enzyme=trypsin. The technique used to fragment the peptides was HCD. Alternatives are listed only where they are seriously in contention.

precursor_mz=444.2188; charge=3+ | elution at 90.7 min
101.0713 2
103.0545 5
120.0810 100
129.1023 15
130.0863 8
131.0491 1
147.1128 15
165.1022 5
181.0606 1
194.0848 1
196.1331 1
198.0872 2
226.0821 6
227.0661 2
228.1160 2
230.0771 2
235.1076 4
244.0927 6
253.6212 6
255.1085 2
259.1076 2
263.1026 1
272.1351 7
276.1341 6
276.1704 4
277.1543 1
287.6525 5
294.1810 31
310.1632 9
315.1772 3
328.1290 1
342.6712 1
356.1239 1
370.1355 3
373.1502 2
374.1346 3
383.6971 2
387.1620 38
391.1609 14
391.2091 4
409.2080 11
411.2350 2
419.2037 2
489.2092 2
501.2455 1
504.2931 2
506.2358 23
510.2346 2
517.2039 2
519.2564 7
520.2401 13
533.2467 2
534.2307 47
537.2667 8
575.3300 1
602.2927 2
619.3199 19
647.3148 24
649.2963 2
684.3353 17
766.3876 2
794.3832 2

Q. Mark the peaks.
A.
ion	m/z
y1 +K	147.11
y2 +F	294.18
y3 +D	409.21
y4 +Q	537.27
y5 +F	684.34
y5²⁺	342.67
b2 +N(+0.98)R	272.14
b3 +D	387.16
b3²⁺	194.08
b4 +F	534.23
b5 +L	647.31
b6 +F	794.38
y1-H2O	129.10
y1-NH3	130.09
y2-H2O	276.17
y2-NH3	277.15
y4-H2O	519.26
y4-NH3	520.24
b2-NH3	255.11
b3-NH3	370.14
b4-NH3	517.20
b4-NH3²⁺	259.11
b8-H2O²⁺	510.23
a4	506.24
a5	619.32
a6	766.39
int. DF-CO	235.11
int. QD	244.09
int. DF	263.10
int. FQ	276.13
int. FQD	391.16
int. RDF	419.20
imm Q	101.07
imm F	120.08

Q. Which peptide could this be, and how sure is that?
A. N(+0.98)RDFLFQDFK (very high)